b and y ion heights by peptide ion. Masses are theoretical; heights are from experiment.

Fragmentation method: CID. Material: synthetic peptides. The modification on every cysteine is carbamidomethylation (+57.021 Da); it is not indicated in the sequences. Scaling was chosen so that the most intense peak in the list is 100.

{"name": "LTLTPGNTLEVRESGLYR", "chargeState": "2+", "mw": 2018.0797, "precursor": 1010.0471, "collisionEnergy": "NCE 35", "peak_list": [[979.532, 100, "y8"], [795.915, 55, "y14^2"], [595.320, 43, "y5"], [1424.774, 28, "b13"], [1844.975, 21, "b17"], [902.981, 20, "y16^2"], [724.362, 16, "y6"], [1295.732, 11, "b12"], [1590.823, 10, "y14"], [846.439, 10, "y15^2"], [508.288, 5, "y4"], [880.464, 5, "y7"], [798.436, 5, "b8"], [611.333, 4, "y10^2"], [718.878, 4, "y12^2"], [1221.659, 4, "y10"], [922.991, 3, "b17^2"], [1040.562, 3, "b10"], [429.271, 3, "b4"], [1322.706, 3, "y11"], [661.857, 3, "y11^2"], [1511.806, 3, "b14"], [1681.912, 3, "b16"], [911.520, 3, "b9"], [747.389, 3, "y13^2"], [338.182, 2, "y2"], [1108.575, 2, "y9"], [1493.771, 2, "y13"], [697.388, 2, "b7"], [1568.828, 2, "b15"], [451.266, 2, "y3"], [756.407, 2, "b14^2"], [841.460, 1, "b16^2"], [554.791, 1, "y9^2"], [1436.749, 1, "y12"], [583.345, 1, "b6"], [648.370, 1, "b12^2"], [1139.631, 1, "b11"], [1691.871, 1, "y15"], [526.324, 1, "b5"], [328.223, 1, "b3"], [1804.955, 1, "y16"]]}

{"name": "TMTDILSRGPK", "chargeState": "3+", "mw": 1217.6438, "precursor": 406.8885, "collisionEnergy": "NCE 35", "peak_list": [[493.785, 100, "y9^2"], [559.305, 6, "y10^2"], [233.095, 6, "b2"], [385.748, 5, "y7^2"], [443.261, 2, "y8^2"], [544.320, 1, "y5"], [329.206, 1, "y6^2"], [449.170, 1, "b4"], [657.404, 1, "y6"], [334.143, 1, "b3"], [229.148, 1, "y4^2"], [536.776, 1, "b10^2"], [272.664, 1, "y5^2"], [147.113, 1, "y1"], [562.254, 1, "b5"], [244.166, 1, "y2"], [488.250, 1, "b9^2"], [301.187, 1, "y3"], [770.488, 1, "y7"], [457.288, 1, "y4"], [675.338, 1, "b6"], [459.739, 1, "b8^2"], [918.471, 1, "b8"], [975.493, 1, "b9"], [885.515, 1, "y8"], [762.370, 1, "b7"]]}

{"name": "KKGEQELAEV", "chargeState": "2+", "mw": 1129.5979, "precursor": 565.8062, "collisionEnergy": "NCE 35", "peak_list": [[507.267, 100, "b9^2"], [884.484, 34, "b8"], [813.446, 21, "b7"], [442.745, 15, "b8^2"], [443.261, 15, "b4"], [700.362, 9, "b6"], [1013.526, 6, "b9"], [247.129, 4, "y2"], [1002.510, 3, "y9"], [571.320, 2, "b5"], [318.166, 2, "y3"], [407.227, 2, "b7^2"], [431.250, 2, "y4"], [257.197, 2, "b2"], [314.219, 2, "b3"], [688.351, 1, "y6"], [874.415, 1, "y8"], [350.685, 1, "b6^2"], [286.164, 1, "b5^2"], [817.394, 1, "y7"], [560.293, 1, "y5"]]}

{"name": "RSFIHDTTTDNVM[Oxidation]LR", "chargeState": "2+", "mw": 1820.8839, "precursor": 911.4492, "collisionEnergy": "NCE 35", "peak_list": [[756.379, 100, "b6"], [1174.549, 83, "b10"], [1066.520, 57, "y9"], [648.350, 43, "y5"], [857.426, 21, "b7"], [641.352, 7, "b5"], [1181.547, 6, "y10"], [767.851, 5, "b13^2"], [833.399, 4, "y14^2"], [864.424, 4, "y7"], [1647.780, 4, "b14"], [644.799, 3, "b11^2"], [694.334, 3, "b12^2"], [1387.660, 3, "b12"], [504.293, 3, "b4"], [659.806, 3, "y11^2"], [958.474, 3, "b8"], [824.393, 3, "b14^2"], [1288.592, 3, "b11"], [1665.790, 2, "y14"], [1318.606, 2, "y11"], [965.472, 2, "y8"], [1578.758, 2, "y13"], [1059.522, 2, "b9"], [763.377, 1, "y6"], [1534.695, 1, "b13"], [534.307, 1, "y4"], [391.209, 1, "b3"], [587.778, 1, "b10^2"], [789.883, 1, "y13^2"], [288.203, 1, "y2"], [1431.690, 1, "y12"], [435.238, 1, "y3"], [483.240, 1, "y8^2"], [429.217, 1, "b7^2"], [479.741, 1, "b8^2"], [716.348, 1, "y12^2"]]}

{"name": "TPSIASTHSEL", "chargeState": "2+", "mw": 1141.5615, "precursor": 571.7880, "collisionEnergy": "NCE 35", "peak_list": [[506.241, 100, "b10^2"], [744.352, 56, "y7"], [521.264, 31, "y10^2"], [441.719, 27, "b9^2"], [673.315, 21, "y6"], [944.468, 18, "y9"], [199.108, 12, "b2"], [399.224, 11, "b4"], [795.400, 9, "b8"], [470.261, 9, "b5"], [485.235, 8, "y4"], [857.436, 8, "y8"], [286.140, 7, "b3"], [1011.474, 7, "b10"], [882.432, 6, "b9"], [586.283, 5, "y5"], [398.203, 4, "b8^2"], [348.177, 4, "y3"], [472.738, 3, "y9^2"], [557.293, 2, "b6"], [429.222, 2, "y8^2"], [261.145, 2, "y2"], [658.341, 1, "b7"], [337.161, 1, "y6^2"], [1041.521, 1, "y10"]]}

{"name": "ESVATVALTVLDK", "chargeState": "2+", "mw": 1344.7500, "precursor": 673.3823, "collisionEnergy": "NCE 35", "peak_list": [[759.461, 100, "y7"], [858.529, 50, "y8"], [959.577, 40, "y9"], [575.340, 40, "y5"], [688.424, 38, "y6"], [474.292, 25, "y4"], [1030.614, 25, "y10"], [375.224, 13, "y3"], [587.304, 8, "b6"], [262.140, 8, "y2"], [1129.683, 5, "y11"], [387.187, 5, "b4"], [658.341, 5, "b7"], [771.425, 4, "b8"], [1084.625, 4, "b11"], [872.472, 4, "b9"], [316.150, 4, "b3"], [488.235, 4, "b5"], [1199.652, 2, "b12"], [480.292, 2, "y9^2"], [971.541, 2, "b10"], [565.345, 1, "y11^2"], [515.811, 1, "y10^2"], [217.082, 1, "b2"], [429.768, 1, "y8^2"], [1216.715, 1, "y12"], [380.234, 1, "y7^2"]]}

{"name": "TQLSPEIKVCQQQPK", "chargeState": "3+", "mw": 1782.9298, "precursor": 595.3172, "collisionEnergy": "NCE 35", "peak_list": [[777.919, 100, "y13^2"], [721.377, 42, "y12^2"], [677.861, 30, "y11^2"], [230.114, 12, "b2"], [769.409, 5, "b7"], [343.198, 4, "b3"], [564.813, 4, "y9^2"], [430.230, 3, "b4"], [656.325, 1, "b6"], [841.948, 1, "y14^2"], [887.440, 1, "y7"], [629.335, 1, "y10^2"], [788.372, 1, "y6"], [508.271, 1, "y8^2"], [244.166, 1, "y2"], [628.341, 1, "y5"], [770.893, 1, "b13^2"], [706.864, 1, "b12^2"], [394.690, 1, "y6^2"], [444.224, 1, "y7^2"], [1015.535, 1, "y8"], [372.224, 1, "y3"], [500.283, 1, "y4"], [819.419, 1, "b14^2"], [897.504, 1, "b8"], [1128.619, 1, "y9"], [527.282, 1, "b5"], [449.256, 1, "b8^2"], [996.572, 1, "b9"], [1354.715, 1, "y11"], [1412.720, 1, "b12"]]}

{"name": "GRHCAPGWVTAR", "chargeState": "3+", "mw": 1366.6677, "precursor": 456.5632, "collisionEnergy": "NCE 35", "peak_list": [[393.716, 100, "y7^2"], [582.257, 76, "b5"], [291.632, 43, "b5^2"], [786.426, 37, "y7"], [446.272, 34, "y4"], [347.204, 25, "y3"], [511.219, 18, "b4"], [511.243, 18, "b9^2"], [368.669, 13, "b7^2"], [632.352, 13, "y5"], [689.373, 13, "y6"], [246.156, 12, "y2"], [340.158, 12, "b6^2"], [256.113, 11, "b4^2"], [351.189, 7, "b3"], [429.235, 6, "y8^2"], [736.331, 5, "b7"], [561.767, 5, "b10^2"], [461.709, 4, "b8^2"], [316.679, 4, "y5^2"], [175.119, 2, "y1"], [597.285, 2, "b11^2"], [577.780, 2, "y10^2"], [214.130, 2, "b2"], [509.250, 2, "y9^2"], [857.463, 2, "y8"], [922.410, 1, "b8"], [223.640, 1, "y4^2"], [176.098, 1, "b3^2"], [345.190, 1, "y6^2"], [679.309, 1, "b6"], [655.830, 1, "y11^2"], [1021.478, 1, "b9"]]}

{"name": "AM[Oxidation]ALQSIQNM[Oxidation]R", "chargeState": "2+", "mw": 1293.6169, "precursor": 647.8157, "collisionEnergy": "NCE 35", "peak_list": [[764.372, 100, "y6"], [892.431, 100, "y7"], [564.256, 90, "y4"], [436.197, 47, "y3"], [1076.552, 39, "y9"], [290.117, 32, "b3"], [403.201, 32, "b4"], [531.260, 32, "b5"], [731.376, 28, "b7"], [677.340, 28, "y5"], [1005.515, 23, "y8"], [859.434, 21, "b8"], [219.080, 15, "b2"], [322.154, 13, "y2"], [618.292, 12, "b6"], [538.779, 9, "y9^2"], [1120.513, 8, "b10"], [973.477, 7, "b9"], [612.297, 7, "y10^2"], [503.261, 4, "y8^2"], [446.719, 3, "y7^2"], [339.174, 2, "y5^2"], [1223.587, 1, "y10"]]}

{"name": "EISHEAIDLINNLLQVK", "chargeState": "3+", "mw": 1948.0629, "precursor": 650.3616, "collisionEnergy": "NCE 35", "peak_list": [[901.986, 100, "b16^2"], [731.880, 65, "b13^2"], [828.494, 60, "y7"], [852.452, 45, "b15^2"], [788.422, 42, "b14^2"], [487.324, 41, "y4"], [561.295, 34, "b10^2"], [1008.500, 33, "b9"], [374.240, 24, "y3"], [675.338, 24, "b12^2"], [714.451, 21, "y6"], [895.416, 16, "b8"], [246.181, 13, "y2"], [780.389, 12, "b7"], [600.408, 12, "y5"], [941.578, 8, "y8"], [414.751, 8, "y7^2"], [618.317, 7, "b11^2"], [1121.584, 7, "b10"], [853.975, 6, "y15^2"], [471.293, 6, "y8^2"], [667.305, 4, "b6"], [448.211, 4, "b8^2"], [585.348, 3, "y10^2"], [527.835, 3, "y9^2"], [1349.670, 1, "b12"], [1462.754, 1, "b13"], [596.267, 1, "b5"], [1054.662, 1, "y9"], [1235.627, 1, "b11"], [641.890, 1, "y11^2"], [810.459, 1, "y14^2"], [243.134, 1, "b2"], [390.698, 1, "b7^2"], [677.409, 1, "y12^2"], [1169.689, 1, "y10"], [467.225, 1, "b4"], [910.517, 1, "y16^2"], [244.166, 1, "y4^2"], [234.116, 1, "b4^2"], [330.166, 1, "b3"], [1575.838, 1, "b14"], [741.930, 1, "y13^2"], [187.624, 1, "y3^2"]]}

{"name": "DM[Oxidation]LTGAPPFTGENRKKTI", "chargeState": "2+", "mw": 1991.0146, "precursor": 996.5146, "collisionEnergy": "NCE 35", "peak_list": [[1387.769, 100, "y12"], [694.388, 49, "y12^2"], [759.484, 16, "y6"], [808.941, 15, "y15^2"], [930.967, 14, "b17^2"], [945.548, 13, "y8"], [1290.716, 13, "y11"], [946.434, 13, "b9"], [758.418, 11, "y14^2"], [1046.595, 10, "y9"], [1515.828, 8, "y14"], [1047.482, 7, "b10"], [605.260, 6, "b6"], [729.907, 5, "y13^2"], [645.441, 5, "y5"], [645.862, 5, "y11^2"], [865.483, 5, "y16^2"], [1458.806, 3, "y13"], [1631.785, 3, "b15"], [1193.664, 3, "y10"], [1616.875, 3, "y15"], [361.245, 3, "y3"], [888.526, 3, "y7"], [477.201, 2, "b4"], [489.340, 2, "y4"], [1503.690, 2, "b14"], [1233.546, 2, "b12"], [816.396, 1, "b15^2"], [376.154, 1, "b3"], [534.223, 1, "b5"], [702.313, 1, "b7"], [1729.960, 1, "y16"], [1347.589, 1, "b13"], [1104.503, 1, "b11"], [1759.880, 1, "b16"]]}